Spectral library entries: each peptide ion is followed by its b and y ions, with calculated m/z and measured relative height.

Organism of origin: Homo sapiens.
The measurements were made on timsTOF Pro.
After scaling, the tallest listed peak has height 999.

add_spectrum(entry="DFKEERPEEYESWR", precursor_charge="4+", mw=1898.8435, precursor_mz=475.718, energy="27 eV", peaks=[(361.198,700,"y2"),(403.196,539,"b6(2+)"),(448.230,999,"y3"),(516.243,646,"b8(2+)"),(520.240,479,"b4"),(577.273,377,"y4"),(580.765,694,"b9(2+)"),(649.283,377,"b5"),(662.296,508,"b10(2+)"),(740.336,138,"y5"),(770.334,479,"b12(2+)"),(805.384,383,"b6"),(1160.522,299,"b9")])

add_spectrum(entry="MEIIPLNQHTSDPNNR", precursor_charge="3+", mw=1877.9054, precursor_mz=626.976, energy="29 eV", peaks=[(374.174,577,"b3"),(500.258,608,"y4"),(591.766,886,"y10(2+)"),(696.834,999,"y12(2+)"),(702.317,494,"y6"),(803.364,968,"y7"),(874.440,937,"y15(2+)"),(940.423,155,"y8")])

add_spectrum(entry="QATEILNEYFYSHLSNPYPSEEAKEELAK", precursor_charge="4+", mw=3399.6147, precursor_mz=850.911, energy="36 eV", peaks=[(331.234,331,"y3"),(394.729,195,"y7(2+)"),(430.193,327,"b4"),(460.277,341,"y4"),(543.277,858,"b5"),(589.319,443,"y5"),(615.814,755,"y11(2+)"),(717.414,258,"y6"),(745.872,473,"y13(2+)"),(770.404,478,"b7"),(788.451,210,"y7"),(846.410,999,"y15(2+)"),(898.928,390,"b15(2+)"),(899.447,127,"b8"),(902.952,404,"y16(2+)"),(917.494,136,"y8"),(955.950,395,"b16(2+)"),(971.481,648,"y17(2+)"),(1014.997,439,"y18(2+)"),(1046.536,258,"y9"),(1062.510,687,"b9"),(1086.008,351,"b18(2+)"),(1133.568,156,"y10"),(1230.621,443,"y11"),(1251.595,380,"y21(2+)"),(1316.116,288,"y22(2+)"),(1342.611,361,"b23(2+)"),(1373.138,258,"y23(2+)")])

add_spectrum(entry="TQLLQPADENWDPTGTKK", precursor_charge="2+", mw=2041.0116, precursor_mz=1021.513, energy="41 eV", peaks=[(343.198,652,"b3"),(631.377,907,"y6"),(746.404,489,"y7"),(867.457,866,"b8"),(996.500,999,"b9"),(1458.686,102,"y13")])

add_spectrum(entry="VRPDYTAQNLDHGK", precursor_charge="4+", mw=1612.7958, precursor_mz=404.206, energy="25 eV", peaks=[(316.164,278,"b5(2+)"),(341.193,536,"y3"),(456.220,381,"y4"),(468.257,999,"b4"),(492.249,608,"y9(2+)"),(569.304,319,"y5"),(631.320,304,"b5"),(882.443,139,"y8")])

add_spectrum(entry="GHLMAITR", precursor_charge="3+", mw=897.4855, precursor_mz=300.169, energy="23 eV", peaks=[(195.088,371,"b2"),(276.167,316,"y2"),(308.172,999,"b3"),(389.251,534,"y3"),(439.212,303,"b4"),(460.288,555,"y4"),(510.249,324,"b5"),(591.328,286,"y5")])